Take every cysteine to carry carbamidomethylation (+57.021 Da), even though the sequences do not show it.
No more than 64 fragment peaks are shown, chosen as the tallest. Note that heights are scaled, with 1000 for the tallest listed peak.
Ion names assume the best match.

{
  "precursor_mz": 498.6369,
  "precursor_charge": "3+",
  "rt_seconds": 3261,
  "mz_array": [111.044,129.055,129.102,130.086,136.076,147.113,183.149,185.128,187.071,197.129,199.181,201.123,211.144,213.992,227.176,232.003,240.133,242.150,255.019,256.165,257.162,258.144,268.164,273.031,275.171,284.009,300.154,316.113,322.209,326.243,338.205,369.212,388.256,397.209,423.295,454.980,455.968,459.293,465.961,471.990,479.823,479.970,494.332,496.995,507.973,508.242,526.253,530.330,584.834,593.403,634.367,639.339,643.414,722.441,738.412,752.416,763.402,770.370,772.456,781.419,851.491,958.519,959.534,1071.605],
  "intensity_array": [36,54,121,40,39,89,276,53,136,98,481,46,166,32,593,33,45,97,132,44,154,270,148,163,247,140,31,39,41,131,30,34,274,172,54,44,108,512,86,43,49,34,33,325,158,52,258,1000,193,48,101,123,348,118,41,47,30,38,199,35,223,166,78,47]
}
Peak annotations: y1-H2O 129.102, y1-NH3 130.086, y1 147.113, internal PL-CO 183.149, internal LA 185.128, internal GE 187.071, internal VP 197.129, a2 199.181, internal PL 211.144, b2 227.176, internal IQ 242.150, internal LAA 256.165, y2-H2O 257.162, y2-NH3 258.144, internal PLG 268.164, y2 275.171, internal LGE 300.154, internal GEE 316.113, y6++ 322.209, b3 326.243, y3 388.256, internal PLGE 397.209, b4 423.295, y4 459.293, internal PLGEE 526.253, y5 530.330, y11++ 584.834, b6 593.403, y12++ 634.367, internal PLGEEL 639.339, y6 643.414, b7 722.441, y7 772.456, b8 851.491, y9 958.519, y10 1071.605
Peptide candidates:
- LIVPLGEELAAIQK: 0.99
Formula: C69H120N16O20 | Calculated mass: 1492.8865 Da | Precursor error: +1.6 ppm | Bonds covered: 12 of 13 | From protein: Fanconi anemia group M protein (FANCM, Q8IYD8) | Location: 289-302 | Protein's organism: Homo sapiens | Precursor neutral mass: 1492.889 Da | Residues the ladder does not order: none

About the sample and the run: The sample originates from Homo sapiens. Peptides were generated by digestion with trypsin. Peptides were fragmented with HCD.